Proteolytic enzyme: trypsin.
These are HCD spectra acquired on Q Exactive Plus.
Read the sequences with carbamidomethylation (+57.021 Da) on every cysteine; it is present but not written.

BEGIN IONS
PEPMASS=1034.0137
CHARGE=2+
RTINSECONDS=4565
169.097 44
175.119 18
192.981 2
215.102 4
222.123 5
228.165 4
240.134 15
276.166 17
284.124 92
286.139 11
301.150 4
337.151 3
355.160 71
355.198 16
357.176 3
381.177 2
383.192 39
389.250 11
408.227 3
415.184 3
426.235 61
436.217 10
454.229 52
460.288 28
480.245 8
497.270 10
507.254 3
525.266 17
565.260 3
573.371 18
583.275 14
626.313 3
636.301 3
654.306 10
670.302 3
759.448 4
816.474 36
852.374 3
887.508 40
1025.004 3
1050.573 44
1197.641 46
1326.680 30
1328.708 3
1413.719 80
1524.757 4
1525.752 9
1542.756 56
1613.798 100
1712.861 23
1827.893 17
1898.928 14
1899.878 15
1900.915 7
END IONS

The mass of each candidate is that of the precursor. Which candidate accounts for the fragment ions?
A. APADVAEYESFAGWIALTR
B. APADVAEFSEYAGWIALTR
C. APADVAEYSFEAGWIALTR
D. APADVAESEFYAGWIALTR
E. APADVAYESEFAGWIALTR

Option D. Matches among the b and y ions: 20 for A, 21 for B, 20 for C, 23 for D and 18 for E.

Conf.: 99%
Ion assignments:
- 175.12: y1
- 276.17: y2
- 389.25: y3
- 460.29: y4
- 573.37: y5
- 759.45: y6
- 816.47: y7
- 887.51: y8
- 1050.57: y9
- 1197.64: y10
- 1326.68: y11
- 1413.72: y12
- 1542.76: y13
- 1613.80: y14
- 1712.86: y15
- 1827.89: y16
- 1898.93: y17
- 169.10: b2
- 240.13: b3
- 355.16: b4
- 454.23: b5
- 525.27: b6
- 654.31: b7
- 1524.76: y13-H2O
- 222.12: b3-H2O
- 337.15: b4-H2O
- 436.22: b5-H2O
- 507.25: b6-H2O
- 636.30: b7-H2O
- 852.37: b9-H2O
- 426.24: a5
- 497.27: a6
- 626.31: a7
- 1025.00: parent-H2O^2
- 215.10: internal DV
- 284.12: internal PAD
- 286.14: internal ADV
- 357.18: internal ADVA
- 383.19: internal PADV
- 415.18: internal DVAE
- 583.28: internal PADVAE